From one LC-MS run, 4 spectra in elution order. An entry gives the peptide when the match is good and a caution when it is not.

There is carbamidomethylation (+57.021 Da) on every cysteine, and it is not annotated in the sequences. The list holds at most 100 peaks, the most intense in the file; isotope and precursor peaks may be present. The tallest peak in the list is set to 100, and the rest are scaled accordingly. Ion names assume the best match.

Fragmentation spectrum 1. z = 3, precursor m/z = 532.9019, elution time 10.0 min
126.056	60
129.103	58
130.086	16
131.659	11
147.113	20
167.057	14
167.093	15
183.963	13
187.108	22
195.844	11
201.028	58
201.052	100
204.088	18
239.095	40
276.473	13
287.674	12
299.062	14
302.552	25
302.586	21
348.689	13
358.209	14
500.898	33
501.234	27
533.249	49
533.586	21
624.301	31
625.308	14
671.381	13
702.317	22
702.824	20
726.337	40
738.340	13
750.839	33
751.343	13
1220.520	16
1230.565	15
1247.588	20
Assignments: -
Interpretation: not identified
Neutral mass: 1595.684 Da

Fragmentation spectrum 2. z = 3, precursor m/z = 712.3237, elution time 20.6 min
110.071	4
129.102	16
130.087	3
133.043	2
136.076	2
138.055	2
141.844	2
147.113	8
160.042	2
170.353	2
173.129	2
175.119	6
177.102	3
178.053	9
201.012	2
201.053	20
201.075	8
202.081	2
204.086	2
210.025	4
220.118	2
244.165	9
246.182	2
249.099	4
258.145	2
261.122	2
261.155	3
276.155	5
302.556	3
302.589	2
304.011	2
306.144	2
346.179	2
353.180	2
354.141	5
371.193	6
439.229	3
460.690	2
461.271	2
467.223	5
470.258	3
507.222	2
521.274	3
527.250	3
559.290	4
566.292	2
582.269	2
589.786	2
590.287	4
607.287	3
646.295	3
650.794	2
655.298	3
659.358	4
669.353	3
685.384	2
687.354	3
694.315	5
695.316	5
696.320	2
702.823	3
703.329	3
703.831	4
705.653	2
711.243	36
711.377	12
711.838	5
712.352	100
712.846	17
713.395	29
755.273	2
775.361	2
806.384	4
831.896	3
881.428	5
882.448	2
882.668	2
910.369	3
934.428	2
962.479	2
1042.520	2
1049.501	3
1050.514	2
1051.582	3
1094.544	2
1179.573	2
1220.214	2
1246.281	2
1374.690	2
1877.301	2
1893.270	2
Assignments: -
Interpretation: none found
Neutral mass: 2133.949 Da

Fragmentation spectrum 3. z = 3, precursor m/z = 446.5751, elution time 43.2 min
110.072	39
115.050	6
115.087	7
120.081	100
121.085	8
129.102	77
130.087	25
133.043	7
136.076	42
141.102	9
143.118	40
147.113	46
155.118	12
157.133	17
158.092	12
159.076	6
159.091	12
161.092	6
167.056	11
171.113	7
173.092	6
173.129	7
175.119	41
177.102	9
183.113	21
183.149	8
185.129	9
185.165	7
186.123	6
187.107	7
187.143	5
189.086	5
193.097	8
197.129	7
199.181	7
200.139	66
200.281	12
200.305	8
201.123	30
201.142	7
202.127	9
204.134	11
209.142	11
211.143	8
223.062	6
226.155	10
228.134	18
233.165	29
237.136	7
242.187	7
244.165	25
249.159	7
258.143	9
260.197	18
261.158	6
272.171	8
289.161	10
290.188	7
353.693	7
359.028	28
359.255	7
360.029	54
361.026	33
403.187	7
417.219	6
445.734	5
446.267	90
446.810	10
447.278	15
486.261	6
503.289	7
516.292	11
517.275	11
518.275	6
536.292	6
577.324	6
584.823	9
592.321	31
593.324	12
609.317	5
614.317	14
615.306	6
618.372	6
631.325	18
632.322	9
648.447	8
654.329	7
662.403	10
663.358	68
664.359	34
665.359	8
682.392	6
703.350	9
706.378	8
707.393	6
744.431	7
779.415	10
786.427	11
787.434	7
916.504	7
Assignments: -
Interpretation: not identified
Neutral mass: 1336.703 Da

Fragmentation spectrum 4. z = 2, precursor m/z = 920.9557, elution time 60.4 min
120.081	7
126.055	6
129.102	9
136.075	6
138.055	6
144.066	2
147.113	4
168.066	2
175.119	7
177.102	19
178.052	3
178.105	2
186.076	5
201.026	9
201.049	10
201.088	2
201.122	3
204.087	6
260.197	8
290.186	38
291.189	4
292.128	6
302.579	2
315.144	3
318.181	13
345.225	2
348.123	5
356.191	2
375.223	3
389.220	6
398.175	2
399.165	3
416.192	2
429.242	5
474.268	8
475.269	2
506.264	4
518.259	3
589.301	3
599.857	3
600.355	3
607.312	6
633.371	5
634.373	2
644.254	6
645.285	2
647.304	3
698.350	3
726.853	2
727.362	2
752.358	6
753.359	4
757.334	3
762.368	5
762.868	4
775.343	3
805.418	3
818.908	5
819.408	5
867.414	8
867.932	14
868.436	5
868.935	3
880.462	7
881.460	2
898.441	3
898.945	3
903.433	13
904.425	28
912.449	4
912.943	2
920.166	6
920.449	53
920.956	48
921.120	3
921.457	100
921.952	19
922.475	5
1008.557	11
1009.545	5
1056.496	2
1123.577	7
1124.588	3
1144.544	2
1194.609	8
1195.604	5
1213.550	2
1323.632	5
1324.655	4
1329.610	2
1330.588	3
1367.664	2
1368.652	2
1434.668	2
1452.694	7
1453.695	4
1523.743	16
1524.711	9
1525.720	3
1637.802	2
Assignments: -
Interpretation: unidentified
Neutral mass: 1839.897 Da

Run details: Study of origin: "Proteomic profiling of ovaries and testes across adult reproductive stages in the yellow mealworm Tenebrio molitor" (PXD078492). Sample from Tenebrio molitor. Recorded for this sample: material: ovary; time: 1 days post-eclosion. The proteins had been digested by trypsin. Acquisition: HCD on Q Exactive HF.